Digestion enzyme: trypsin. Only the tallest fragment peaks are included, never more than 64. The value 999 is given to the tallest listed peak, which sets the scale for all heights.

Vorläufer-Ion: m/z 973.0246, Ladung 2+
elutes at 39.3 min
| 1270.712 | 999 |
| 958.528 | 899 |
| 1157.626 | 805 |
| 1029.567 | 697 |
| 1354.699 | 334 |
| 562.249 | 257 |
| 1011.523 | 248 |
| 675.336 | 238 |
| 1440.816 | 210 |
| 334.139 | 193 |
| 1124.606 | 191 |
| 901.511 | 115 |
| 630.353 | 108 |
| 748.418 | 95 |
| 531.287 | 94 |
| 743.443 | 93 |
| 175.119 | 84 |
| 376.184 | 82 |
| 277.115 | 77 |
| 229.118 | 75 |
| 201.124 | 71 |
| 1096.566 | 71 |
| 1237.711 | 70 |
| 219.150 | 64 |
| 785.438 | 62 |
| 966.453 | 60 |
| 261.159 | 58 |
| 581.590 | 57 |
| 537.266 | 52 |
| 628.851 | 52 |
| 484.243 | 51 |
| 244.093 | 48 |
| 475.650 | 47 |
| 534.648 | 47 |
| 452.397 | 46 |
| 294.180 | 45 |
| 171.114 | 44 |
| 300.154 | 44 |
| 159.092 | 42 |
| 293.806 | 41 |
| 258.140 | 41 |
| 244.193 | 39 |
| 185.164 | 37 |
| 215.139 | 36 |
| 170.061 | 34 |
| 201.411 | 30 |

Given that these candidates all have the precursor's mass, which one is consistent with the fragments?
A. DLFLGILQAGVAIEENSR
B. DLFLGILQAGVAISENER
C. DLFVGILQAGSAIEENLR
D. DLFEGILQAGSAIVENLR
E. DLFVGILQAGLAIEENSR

DLFEGILQAGSAIVENLR, labeled D.

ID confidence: very strong, 99%
Peak annotations:
171.114  internal GI
175.119  y1
201.124  a2
229.118  b2
244.093  internal EN
261.159  internal LF
277.115  internal FE
300.154  internal EGI
334.139  internal FEG
376.184  b3
531.287  y4
562.249  b5
630.353  y5
675.336  b6
743.443  y6
785.438  y15^2
901.511  y8
958.528  y9
1029.567  y10
1157.626  y11
1270.712  y12
1440.816  y14